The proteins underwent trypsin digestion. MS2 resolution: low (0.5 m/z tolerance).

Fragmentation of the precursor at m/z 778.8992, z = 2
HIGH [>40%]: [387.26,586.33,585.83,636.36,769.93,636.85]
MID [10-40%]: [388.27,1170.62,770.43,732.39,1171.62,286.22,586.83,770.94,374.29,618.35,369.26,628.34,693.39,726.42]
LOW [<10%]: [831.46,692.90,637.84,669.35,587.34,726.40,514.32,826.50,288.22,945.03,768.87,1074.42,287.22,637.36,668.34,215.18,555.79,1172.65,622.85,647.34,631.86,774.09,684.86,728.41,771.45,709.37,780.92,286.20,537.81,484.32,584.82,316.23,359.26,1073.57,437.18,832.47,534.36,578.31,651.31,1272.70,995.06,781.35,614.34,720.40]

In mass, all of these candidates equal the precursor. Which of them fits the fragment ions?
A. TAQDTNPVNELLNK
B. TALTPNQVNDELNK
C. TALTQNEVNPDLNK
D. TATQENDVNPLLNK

TALTPNQVNDELNK, listed as B. Ion matches (b and y): 4 for A, 14 for B, 9 for C and 5 for D.

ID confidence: 99%
Matched peaks:
ion	m/z
y3	374.29
y5	618.35
y6	732.39
y7	831.46
y9	1073.57
y10	1170.62
y10++	585.83
y11++	636.36
y12++	692.90
y13++	728.41
b3	286.22
b4	387.26
b5	484.32
b7	726.42
b4-H2O	369.26
b7-NH3	709.37
a4	359.26
precursor-H2O++	769.93
b4 isotope	388.27
y7 isotope	832.47
y10 isotope	1171.62